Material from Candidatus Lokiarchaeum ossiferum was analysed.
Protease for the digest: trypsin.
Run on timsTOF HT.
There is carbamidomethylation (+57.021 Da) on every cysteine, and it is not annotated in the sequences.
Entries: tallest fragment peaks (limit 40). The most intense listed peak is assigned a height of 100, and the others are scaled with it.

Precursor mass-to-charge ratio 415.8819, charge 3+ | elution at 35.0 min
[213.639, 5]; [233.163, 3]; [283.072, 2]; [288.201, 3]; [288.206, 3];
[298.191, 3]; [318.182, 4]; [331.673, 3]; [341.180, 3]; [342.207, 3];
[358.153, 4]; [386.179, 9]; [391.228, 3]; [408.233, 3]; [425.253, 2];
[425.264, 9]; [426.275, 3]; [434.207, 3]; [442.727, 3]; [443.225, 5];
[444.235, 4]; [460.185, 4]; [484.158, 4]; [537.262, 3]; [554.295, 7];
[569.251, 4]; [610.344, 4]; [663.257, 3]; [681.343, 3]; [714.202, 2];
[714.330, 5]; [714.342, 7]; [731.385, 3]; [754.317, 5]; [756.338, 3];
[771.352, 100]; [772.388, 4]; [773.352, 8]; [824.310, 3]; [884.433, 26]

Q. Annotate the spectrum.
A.
288.20 → y_2
386.18 → y_6(2+)
408.23 → y_3-NH3
425.26 → y_3
434.21 → y_7-NH3(2+)
442.73 → y_7(2+)
460.19 → internal IGCE
484.16 → internal GCEH
554.30 → y_4
714.33 → y_5
754.32 → y_6-NH3
771.35 → y_6
884.43 → y_7

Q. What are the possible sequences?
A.
1. TIFIGCEHIR: 99%

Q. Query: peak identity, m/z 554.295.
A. That peak, m/z 554.295, is y_4: the last 4 residues (EHIR), charge 1+.

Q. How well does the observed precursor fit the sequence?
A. Taking 415.8851 as the calculated m/z, the error equals -7.8 ppm.